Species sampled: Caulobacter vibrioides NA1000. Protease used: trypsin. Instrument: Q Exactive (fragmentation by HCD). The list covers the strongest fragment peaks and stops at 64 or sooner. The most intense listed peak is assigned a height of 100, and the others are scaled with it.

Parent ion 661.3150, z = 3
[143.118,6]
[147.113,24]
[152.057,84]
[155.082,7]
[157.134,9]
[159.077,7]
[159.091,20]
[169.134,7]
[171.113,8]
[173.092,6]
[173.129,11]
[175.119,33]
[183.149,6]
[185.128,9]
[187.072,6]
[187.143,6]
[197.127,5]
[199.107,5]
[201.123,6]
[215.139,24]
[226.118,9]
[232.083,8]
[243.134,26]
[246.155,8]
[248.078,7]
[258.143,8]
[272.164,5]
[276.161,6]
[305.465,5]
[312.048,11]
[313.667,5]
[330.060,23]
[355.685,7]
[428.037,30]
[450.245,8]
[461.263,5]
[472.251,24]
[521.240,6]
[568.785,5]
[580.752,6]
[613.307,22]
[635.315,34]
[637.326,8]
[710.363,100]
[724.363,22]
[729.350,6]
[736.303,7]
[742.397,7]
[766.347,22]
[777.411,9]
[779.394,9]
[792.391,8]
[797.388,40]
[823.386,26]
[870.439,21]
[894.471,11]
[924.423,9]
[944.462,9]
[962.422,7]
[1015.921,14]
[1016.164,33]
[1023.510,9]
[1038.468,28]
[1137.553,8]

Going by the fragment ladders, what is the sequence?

Since the precursor at m/z 661.3150 has charge 3+, its neutral mass is 1980.923 Da.

We read the y series from the C-terminus, starting from water plus a proton (19.018):
y1 175.119: +156.101 = R
y3 450.245: +275.126 = perhaps F + Q, or K + M(+15.99) (order unknown)
y4 613.307: +163.062 = Y
y5 710.363: +97.056 = P
y6 797.388: +87.025 = S
y7 944.462: +147.074 = F
From: last y ion; to: whole peptide (MH+); difference: 1037.47 = unidentified residues

b series, reading in from the N-terminus, initial value a proton (1.007):
b ion 472.251: +471.244 = unidentified residues
b ion 635.315: +163.064 = Y
b ion 766.347: +131.032 = M
b ion 823.386: +57.039 = G
b ion 924.423: +101.037 = T
b ion 1038.468: +114.045 = N

Sequence with mass gaps: (471.244 Da)YMGTNFSPY(275.126 Da)R.

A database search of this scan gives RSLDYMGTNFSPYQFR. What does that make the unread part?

- RSLD: calculated 471.244, observed 471.244
- QF: calculated 275.127, observed 275.126
Whole peptide: calculated 1980.915 Da, measured 1980.923.

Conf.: secure
Labelled peaks: 710.363: y5 | 797.388: y6 | 635.315: b5 | 175.119: y1 | 1038.468: b9 | 823.386: b7 | 472.251: b4 | 613.307: y4 | 766.347: b6 | 944.462: y7 | 924.423: b8 | 450.245: y3 | 355.685: y5++ | 521.240: y8-NH3++